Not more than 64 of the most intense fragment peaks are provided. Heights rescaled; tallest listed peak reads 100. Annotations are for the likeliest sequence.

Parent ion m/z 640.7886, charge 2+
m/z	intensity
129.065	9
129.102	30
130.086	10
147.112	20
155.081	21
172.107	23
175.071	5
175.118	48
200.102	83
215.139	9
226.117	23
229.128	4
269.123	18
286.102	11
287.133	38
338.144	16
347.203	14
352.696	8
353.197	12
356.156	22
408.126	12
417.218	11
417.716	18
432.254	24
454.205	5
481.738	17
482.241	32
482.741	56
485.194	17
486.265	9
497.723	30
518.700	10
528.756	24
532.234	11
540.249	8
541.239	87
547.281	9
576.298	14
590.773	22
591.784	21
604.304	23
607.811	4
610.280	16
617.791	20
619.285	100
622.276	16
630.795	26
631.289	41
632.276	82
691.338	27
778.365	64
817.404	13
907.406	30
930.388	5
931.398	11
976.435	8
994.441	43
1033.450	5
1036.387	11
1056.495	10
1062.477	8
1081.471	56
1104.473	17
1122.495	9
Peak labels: 147.112 is y1 +K, 432.254 is y3 +RE, 547.281 is y4 +D, 604.304 is y5 +G, 691.338 is y6 +S, 778.365 is y7 +S, 907.406 is y8 +E, 454.205 is y8++, 994.441 is y9 +S, 497.723 is y9++, 1081.471 is y10 +S, 541.239 is y10++, 590.773 is y11++ +V, 200.102 is b2 +[Carbamyl]-GV, 287.133 is b3 +S, 129.102 is y1-H2O, 130.086 is y1-NH3, 976.435 is y9-H2O, 532.234 is y10-H2O++, 269.123 is b3-H2O, 356.156 is b4-H2O, 485.194 is b5-H2O, 172.107 is a2, 632.276 is precursor-NH3++, 175.071 is SS internal
Candidates:
- [Carbamyl]-GVSSESSGDREK (confidence 99%)
Elemental formula: C48H81N17O24
Share of listed intensity explained: 52%
Cleavages seen: 10 of 11
Organism: Homo sapiens
Neutral mass: 1279.563 Da
Order not shown by the fragments: R10-E11

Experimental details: This sample is of Homo sapiens origin. Experimental condition: material: primary fallopian tube epithelial cells. Proteins were cut into peptides with trypsin. Fragmentation technique: HCD.